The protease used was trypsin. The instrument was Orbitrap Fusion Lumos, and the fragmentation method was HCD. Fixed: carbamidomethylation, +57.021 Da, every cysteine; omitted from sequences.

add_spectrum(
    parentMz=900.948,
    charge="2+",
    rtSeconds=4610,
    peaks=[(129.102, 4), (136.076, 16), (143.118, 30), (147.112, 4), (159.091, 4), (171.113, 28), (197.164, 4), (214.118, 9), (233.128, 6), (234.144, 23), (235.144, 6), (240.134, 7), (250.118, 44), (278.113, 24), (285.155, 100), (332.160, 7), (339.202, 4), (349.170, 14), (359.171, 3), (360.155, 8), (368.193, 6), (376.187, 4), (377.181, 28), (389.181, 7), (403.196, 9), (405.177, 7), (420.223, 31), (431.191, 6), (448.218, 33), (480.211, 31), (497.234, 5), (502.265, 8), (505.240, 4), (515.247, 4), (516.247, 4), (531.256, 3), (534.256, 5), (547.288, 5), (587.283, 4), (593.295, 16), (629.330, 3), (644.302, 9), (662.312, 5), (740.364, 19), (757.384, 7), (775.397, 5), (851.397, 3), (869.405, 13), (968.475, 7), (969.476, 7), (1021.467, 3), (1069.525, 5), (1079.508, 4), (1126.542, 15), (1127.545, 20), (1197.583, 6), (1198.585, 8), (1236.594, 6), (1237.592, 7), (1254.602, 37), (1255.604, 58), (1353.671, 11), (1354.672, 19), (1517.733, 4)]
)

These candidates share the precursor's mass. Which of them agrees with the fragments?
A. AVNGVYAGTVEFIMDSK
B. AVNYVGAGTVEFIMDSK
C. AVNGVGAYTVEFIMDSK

Which one? B, AVNYVGAGTVEFIMDSK. How many b and y ions does each candidate match? 13 for A, 17 for B and 11 for C.

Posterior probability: 0.99
Annotated peaks:
b3+	285.155
internal NY-CO	250.118
y12+	1254.602
b4+	448.218
a4+	420.223
y4+	480.211
a2+	143.118
b2+	171.113
internal VNY	377.181
internal NY	278.113
y2+	234.144
y10+ iso1	1127.545
y6+	740.364
y5+	593.295
immonium Y	136.076
y10+	1126.542
y3+	349.170
y7+	869.405
y13+	1353.671
internal VN	214.118
y11+ iso1	1198.585
internal IMD	360.155
y12-H2O+ iso1	1237.592
y8+ iso1	969.476
y8+	968.475
y12-H2O+	1236.594
y11+	1197.583
b4-NH3+	431.191
y9+	1069.525
b5+	547.288
b6-NH3+	587.283
y1+	147.112
y1-H2O+	129.102
internal VEF	376.187
y7-H2O+	851.397